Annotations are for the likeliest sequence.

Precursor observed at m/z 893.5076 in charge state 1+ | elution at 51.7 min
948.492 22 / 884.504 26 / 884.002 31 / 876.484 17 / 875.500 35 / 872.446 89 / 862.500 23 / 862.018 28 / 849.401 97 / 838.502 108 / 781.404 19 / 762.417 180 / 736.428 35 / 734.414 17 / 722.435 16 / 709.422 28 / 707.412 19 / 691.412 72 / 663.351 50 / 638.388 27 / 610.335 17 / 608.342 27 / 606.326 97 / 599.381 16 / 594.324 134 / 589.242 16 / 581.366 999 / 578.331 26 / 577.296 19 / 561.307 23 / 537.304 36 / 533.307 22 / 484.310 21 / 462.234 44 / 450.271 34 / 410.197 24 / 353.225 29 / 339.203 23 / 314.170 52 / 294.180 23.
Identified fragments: 294.180 is internal-PPV, 410.197 is b4, 450.271 is internal-PPVGV, 484.310 is y5, 578.331 is a6, 581.366 is y6, 606.326 is b6, 663.351 is b7, 709.422 is y7, 762.417 is b8, 875.500 is precursor-H2O, 876.484 is precursor-NH3
Possible identities:
#1 SPQPPVGVL | 99%
Chemical formula: C41H68N10O12 | Bond coverage: 6 of 8 | From protein: Diacylglycerol kinase iota (DGKI, O75912) | Observed mass: 892.500 Da | Residues the ladder does not order: S1-P2, P5-V6

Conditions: Organism: Homo sapiens. Conditions of this sample: strain: C1R.B*07:02; material: B-lymphoblastoid cells; genotype: transfected with HLA-B*07:02; treatment: uninfected; extract: HLA class I peptides immunopurified with W6/32 antibody; fraction: pool 6. The spectra come from peptides that were not subjected to protease digestion. Data acquired on Q Exactive.